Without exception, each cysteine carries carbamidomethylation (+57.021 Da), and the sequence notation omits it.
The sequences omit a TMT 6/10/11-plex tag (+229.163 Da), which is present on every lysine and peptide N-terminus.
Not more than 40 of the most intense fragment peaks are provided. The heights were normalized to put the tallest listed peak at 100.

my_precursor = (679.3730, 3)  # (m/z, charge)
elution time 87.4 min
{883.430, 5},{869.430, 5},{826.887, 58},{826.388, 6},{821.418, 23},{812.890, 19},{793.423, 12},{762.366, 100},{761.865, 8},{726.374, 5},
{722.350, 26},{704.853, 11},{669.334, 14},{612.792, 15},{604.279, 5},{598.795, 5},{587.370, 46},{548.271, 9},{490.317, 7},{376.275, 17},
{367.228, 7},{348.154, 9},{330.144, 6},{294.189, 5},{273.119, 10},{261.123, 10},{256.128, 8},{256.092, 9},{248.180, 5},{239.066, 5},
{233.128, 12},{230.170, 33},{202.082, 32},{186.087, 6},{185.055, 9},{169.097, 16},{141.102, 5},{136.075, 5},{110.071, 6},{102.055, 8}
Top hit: SSSSSGVPYSPAIPNK (0.90)
Mods: only the fixed ones
Molecular formula: C84[13C]8H148N20[15N]2O29
Theoretical neutral mass: 2035.0992 Da
Intensity explained: 33%
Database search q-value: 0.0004
Measured neutral mass: 2035.097 Da
Stretches of unproven order: S1-G6, P8-I13
What each peak is:
{883.430, 5} ?,{869.430, 5} ?,{826.887, 58} ?,{826.388, 6} ?,{821.418, 23} b7,{812.890, 19} ?,{793.423, 12} a7,{762.366, 100} ?,{761.865, 8} ?,{726.374, 5} ?,
{722.350, 26} b6,{704.853, 11} ?,{669.334, 14} ?,{612.792, 15} ?,{604.279, 5} ?,{598.795, 5} ?,{587.370, 46} y3,{548.271, 9} ?,{490.317, 7} y2,{376.275, 17} y1,
{367.228, 7} ?,{348.154, 9} internal PYS,{330.144, 6} internal PYS-H2O,{294.189, 5} y3^2,{273.119, 10} ?,{261.123, 10} ?,{256.128, 8} internal SPA,{256.092, 9} ?,{248.180, 5} ?,{239.066, 5} ?,
{233.128, 12} ?,{230.170, 33} tag ion,{202.082, 32} ?,{186.087, 6} ?,{185.055, 9} ?,{169.097, 16} ?,{141.102, 5} ?,{136.075, 5} imm(Y),{110.071, 6} ?,{102.055, 8} ?

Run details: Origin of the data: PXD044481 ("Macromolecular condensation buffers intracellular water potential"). Derived from Mus musculus. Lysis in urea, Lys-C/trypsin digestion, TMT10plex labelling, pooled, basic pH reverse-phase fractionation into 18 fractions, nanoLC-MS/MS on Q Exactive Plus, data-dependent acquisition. Digestion: trypsin. Fragmentation type: HCD.